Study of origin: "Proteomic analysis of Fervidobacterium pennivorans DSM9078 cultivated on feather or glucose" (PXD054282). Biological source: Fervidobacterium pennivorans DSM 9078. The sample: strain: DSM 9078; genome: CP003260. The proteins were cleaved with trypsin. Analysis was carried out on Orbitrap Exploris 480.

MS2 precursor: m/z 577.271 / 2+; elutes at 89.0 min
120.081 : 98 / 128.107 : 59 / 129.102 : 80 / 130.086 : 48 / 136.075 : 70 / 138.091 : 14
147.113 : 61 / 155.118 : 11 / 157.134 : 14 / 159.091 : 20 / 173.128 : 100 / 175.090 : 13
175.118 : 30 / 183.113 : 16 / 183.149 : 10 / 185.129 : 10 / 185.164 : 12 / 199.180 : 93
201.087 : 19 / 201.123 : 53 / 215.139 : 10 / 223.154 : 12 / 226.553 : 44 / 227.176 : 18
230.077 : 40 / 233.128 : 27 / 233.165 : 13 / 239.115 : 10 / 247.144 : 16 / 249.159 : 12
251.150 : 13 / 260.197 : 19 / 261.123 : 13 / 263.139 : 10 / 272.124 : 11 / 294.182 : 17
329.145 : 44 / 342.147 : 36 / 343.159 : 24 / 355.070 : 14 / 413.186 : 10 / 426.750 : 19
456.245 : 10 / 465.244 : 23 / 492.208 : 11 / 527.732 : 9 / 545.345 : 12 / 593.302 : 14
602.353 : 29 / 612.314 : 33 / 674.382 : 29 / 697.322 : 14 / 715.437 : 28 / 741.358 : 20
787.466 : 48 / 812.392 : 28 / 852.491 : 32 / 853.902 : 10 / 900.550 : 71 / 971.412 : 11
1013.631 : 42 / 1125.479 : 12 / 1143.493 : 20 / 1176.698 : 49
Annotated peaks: y1+ +K 147.113, y2+ +F 294.182, y4+ +GN 465.244, y5+ +F 612.314, y6+ +E 741.358, y7+ +A 812.392, b3+ +[Gln->pyro-Glu]-QVM 342.147, b4+ +A 413.186, y1-H2O+ 129.102, y1-NH3+ 130.086, a2+ 183.113, imm(F) 120.081
Rank 1: [Gln->pyro-Glu]-QVMAEFGNFK
Confidence: 0.99
Monoisotopic mass: 1152.5274 Da
Explained intensity: 26%
Bond coverage: 6 of 9
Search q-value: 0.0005
Protein's organism: Fervidobacterium pennivorans
Order taken from the database: Q1-M3, G7-N8
Probable second peptide in the scan: LINDVYILLEEKIR [z=3] - y1+ 175.118, b2+ 227.176, b4+ 456.245, y5+ 674.382, y6+ 787.466, y7+ 900.550, y8+ 1013.631, y9+ 1176.698